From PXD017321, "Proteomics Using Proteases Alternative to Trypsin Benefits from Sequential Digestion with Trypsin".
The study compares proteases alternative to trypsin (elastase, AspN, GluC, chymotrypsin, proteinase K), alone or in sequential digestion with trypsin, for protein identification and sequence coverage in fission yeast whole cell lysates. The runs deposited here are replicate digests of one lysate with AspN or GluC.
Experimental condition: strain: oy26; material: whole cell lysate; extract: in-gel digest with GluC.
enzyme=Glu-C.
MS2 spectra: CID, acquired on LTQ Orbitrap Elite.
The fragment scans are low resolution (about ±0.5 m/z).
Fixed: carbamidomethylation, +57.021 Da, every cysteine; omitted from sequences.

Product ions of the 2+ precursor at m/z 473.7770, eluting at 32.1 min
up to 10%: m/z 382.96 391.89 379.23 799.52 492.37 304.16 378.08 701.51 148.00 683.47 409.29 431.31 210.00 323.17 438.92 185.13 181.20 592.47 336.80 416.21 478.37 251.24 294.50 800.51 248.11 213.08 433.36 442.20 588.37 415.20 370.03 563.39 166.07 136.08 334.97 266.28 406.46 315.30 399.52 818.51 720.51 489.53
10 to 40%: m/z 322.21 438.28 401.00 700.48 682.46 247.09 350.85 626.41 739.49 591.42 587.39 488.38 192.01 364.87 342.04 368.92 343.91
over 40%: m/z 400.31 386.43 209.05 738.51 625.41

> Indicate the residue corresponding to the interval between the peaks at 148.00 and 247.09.
Gap 99.09: valine (V), residue mass 99.07.

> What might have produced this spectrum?
1. AHIHKIVE, probability 0.99

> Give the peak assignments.
148.00 -> y1, 247.09 -> y2, 488.38 -> y4, 625.41 -> y5, 738.51 -> y6, 438.28 -> y7²⁺, 209.05 -> b2, 322.21 -> b3, 587.39 -> b5, 700.48 -> b6, 350.85 -> b6²⁺, 799.52 -> b7, 400.31 -> b7²⁺, 720.51 -> y6-H2O, 304.16 -> b3-H2O, 682.46 -> b6-H2O, 181.20 -> a2, 431.31 -> a4, 489.53 -> y4 iso1, 588.37 -> b5 iso1, 626.41 -> y5 iso1, 701.51 -> b6 iso1, 739.49 -> y6 iso1, 800.51 -> b7 iso1

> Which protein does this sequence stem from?
Elongation factor 3 (tef3, O94489), residues 402 to 409.

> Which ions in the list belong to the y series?
y1, y2, y4, y5, y6 and y7.

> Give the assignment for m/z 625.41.
The m/z 625.41 peak is y5, meaning the last 5 residues (HKIVE), charge 1+.

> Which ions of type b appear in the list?
b2, b3, b5, b6 and b7.